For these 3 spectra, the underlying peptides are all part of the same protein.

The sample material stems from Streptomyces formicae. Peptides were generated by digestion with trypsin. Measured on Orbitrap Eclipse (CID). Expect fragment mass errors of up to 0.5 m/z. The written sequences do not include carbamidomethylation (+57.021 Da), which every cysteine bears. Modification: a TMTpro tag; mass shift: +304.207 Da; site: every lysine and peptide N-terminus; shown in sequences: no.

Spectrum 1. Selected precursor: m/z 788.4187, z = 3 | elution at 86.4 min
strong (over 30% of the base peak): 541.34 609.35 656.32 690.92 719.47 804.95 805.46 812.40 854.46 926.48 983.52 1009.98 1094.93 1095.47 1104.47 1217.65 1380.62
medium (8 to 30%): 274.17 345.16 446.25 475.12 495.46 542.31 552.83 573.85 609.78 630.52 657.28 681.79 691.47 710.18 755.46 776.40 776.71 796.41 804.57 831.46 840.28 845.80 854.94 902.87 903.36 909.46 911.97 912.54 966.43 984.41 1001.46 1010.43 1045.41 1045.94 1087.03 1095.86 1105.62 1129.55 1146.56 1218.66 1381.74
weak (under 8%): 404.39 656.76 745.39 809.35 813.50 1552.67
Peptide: VLLDDEDLYGNGVDPVAVR
Est. probability: 0.99
Labelled peaks: 274.17: y2, 345.16: y3, 404.39: b1, 495.46: b6(2+), 541.34: y5, 542.31: y5 13C, 552.83: b7(2+), 573.85: y11(2+), 609.35: b8(2+), 630.52: b3 or y12(2+), 656.32: y6, 681.79: b9-18(2+), 690.92: b9(2+), 719.47: b10(2+), 745.39: b4, 755.46: y7, 776.40: b11(2+), 804.95: b12(2+), 812.40: y8, 813.50: y8 13C, 854.46: b13(2+), 909.46: y9-17, 911.97: b14(2+), 926.48: y9, 966.43: y10-17, 983.52: y10, 984.41: y10 13C, 1009.98: b16(2+), 1045.94: b17(2+), 1094.93: b18(2+), 1104.47: b7, 1105.62: b7 13C, 1129.55: y11-17, 1146.56: y11, 1217.65: b8, 1218.66: b8 13C, 1380.62: b9, 1381.74: b9 13C

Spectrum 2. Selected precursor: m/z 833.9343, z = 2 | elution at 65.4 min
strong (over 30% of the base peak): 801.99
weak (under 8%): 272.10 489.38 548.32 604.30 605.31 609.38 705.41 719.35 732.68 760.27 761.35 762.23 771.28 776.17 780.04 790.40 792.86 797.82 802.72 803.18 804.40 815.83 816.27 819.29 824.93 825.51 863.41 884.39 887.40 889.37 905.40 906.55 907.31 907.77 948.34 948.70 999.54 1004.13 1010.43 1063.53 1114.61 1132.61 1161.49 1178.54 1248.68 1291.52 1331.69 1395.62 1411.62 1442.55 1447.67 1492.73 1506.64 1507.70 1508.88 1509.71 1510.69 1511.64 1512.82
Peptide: AIDDISM(ox)TVEPR
Est. probability: 0.99
Labelled peaks: 272.10: y2, 489.38: b2, 604.30: b3, 605.31: b3 13C, 719.35: b4, 824.93: parent-18(2+), 948.34: y8, 1063.53: y9, 1178.54: y10, 1248.68: b9-18, 1291.52: y11, 1395.62: b10, 1492.73: b11

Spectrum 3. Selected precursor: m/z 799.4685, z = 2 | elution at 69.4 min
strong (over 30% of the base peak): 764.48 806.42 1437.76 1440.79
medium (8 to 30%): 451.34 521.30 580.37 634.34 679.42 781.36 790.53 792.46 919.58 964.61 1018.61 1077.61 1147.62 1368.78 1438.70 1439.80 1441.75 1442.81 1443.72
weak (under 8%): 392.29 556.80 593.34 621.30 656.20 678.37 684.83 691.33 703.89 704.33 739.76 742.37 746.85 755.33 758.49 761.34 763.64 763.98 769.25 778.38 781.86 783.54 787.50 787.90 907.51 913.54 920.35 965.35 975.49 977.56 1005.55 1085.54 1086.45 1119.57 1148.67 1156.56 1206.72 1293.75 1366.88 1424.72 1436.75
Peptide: SELGDIVEK
Est. probability: 0.99
Labelled peaks: 392.29: b1, 451.34: y1, 521.30: b2, 580.37: y2, 634.34: b3, 679.42: y3, 691.33: b4, 790.53: parent-18(2+), 792.46: y4, 806.42: b5, 907.51: y5, 919.58: b6, 964.61: y6, 1018.61: b7, 1077.61: y7, 1147.62: b8, 1148.67: b8 13C, 1206.72: y8

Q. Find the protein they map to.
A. Phosphate transport ATP-binding protein PstB (KY5_3812, A0A291QAK4).

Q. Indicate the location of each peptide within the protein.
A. AIDDISMTVEPR (19-30), VLLDDEDLYGNGVDPVAVR (66-84), SELGDIVEK (119-127).

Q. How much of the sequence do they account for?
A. Together they cover 40 out of 258 residues (16%).